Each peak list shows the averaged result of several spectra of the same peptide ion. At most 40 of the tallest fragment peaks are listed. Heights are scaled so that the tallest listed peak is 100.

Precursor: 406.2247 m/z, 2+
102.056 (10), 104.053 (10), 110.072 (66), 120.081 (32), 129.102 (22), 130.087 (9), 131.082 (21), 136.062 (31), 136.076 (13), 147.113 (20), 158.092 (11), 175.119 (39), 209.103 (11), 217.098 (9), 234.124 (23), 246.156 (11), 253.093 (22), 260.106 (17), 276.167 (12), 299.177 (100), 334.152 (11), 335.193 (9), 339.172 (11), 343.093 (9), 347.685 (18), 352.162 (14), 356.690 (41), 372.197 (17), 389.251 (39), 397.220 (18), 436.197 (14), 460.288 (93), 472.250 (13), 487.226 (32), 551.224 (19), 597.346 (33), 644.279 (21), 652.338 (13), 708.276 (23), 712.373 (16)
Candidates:
  VDHALTR, probability 99%
Modified residues: none; Molecular formula: C34H58N12O11; Explained intensity: 57%; Taxon: Escherichia coli; Residues whose order the peaks leave open: none
What each peak is: y1 +R = 175.119 | y2 +T = 276.167 | y3 +L = 389.251 | y4 +A = 460.288 | y5 +H = 597.346 | y5++ = 299.177 | y6 +D = 712.373 | y6++ = 356.690 | b3 +VDH = 352.162 | y1-NH3 = 158.092 | y6-H2O++ = 347.685 | b3-H2O = 334.152 | precursor-H2O++ = 397.220 | internal-HA = 209.103 | internal-DH = 253.093 | Imm-H = 110.072

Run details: The biological source of the sample is Escherichia coli. Fragmented by HCD.